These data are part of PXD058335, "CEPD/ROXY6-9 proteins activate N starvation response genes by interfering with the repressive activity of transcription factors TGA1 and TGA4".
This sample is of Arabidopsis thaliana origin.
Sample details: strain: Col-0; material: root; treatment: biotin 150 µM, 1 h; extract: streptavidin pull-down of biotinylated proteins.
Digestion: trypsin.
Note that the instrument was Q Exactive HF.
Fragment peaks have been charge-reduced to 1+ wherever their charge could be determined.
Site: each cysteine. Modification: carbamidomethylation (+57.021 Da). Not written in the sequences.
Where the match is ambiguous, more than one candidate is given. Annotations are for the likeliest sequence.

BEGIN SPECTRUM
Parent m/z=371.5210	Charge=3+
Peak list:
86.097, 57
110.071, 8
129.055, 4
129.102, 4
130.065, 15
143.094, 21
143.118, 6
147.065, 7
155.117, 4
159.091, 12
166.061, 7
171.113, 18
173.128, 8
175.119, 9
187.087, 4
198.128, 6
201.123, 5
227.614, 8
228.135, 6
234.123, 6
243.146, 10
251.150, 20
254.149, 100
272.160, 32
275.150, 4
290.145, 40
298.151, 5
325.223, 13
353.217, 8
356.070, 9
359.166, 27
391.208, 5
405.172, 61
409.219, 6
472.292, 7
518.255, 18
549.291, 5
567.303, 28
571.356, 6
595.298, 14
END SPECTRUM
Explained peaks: y1 +R = 175.119; y2 +S[+27.9949] = 290.145; y3 +D = 405.172; y4 +L = 518.255; b2 +IH = 251.150; b4 +TG = 409.219; b5 +W = 595.298; b5++ = 298.151; b4-H2O = 391.208; a5 = 567.303; immonium L/I = 86.097; immonium H = 110.071; immonium W = 159.091
Suggested sequence: IHTGWLDS[+27.9949]R
Estimated confidence: 90%
Modified residues: formylation on S8
Theoretical neutral mass: 1111.5411 Da
Bonds covered: 6 of 8
Neutral mass: 1111.541 Da
Order not fixed by the main ion series: I1-H2, T3-G4